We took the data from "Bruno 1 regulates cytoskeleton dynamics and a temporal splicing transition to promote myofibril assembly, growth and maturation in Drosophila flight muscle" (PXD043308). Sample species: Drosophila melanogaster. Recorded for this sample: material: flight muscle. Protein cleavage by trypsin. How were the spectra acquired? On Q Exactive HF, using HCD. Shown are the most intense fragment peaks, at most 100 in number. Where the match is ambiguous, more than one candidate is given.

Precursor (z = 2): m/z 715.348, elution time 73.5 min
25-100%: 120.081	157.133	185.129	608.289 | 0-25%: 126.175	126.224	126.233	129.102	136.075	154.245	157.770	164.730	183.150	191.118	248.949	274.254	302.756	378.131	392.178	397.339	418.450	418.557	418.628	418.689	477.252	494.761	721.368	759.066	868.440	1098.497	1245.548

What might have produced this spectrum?
IAFDDFIMC[+57.0215]AVK
Confidence in the match: very strong

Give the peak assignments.
Imm-F: 120.08
y1-H2O: 129.10
a2: 157.13
b2: 185.13
FDD internal: 378.13
y4: 477.25
y5: 608.29
y6: 721.37
y7: 868.44
y9: 1098.50
y10: 1245.55

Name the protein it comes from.
Calpain-A (CalpA, Q11002), residues 784 to 795.

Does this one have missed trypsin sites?
Count: 0.

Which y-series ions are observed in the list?
y4, y5, y6, y7, y9 and y10.

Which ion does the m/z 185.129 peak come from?
The ion b2 accounts for m/z 185.129: the first 2 residues (IA), charge 1+.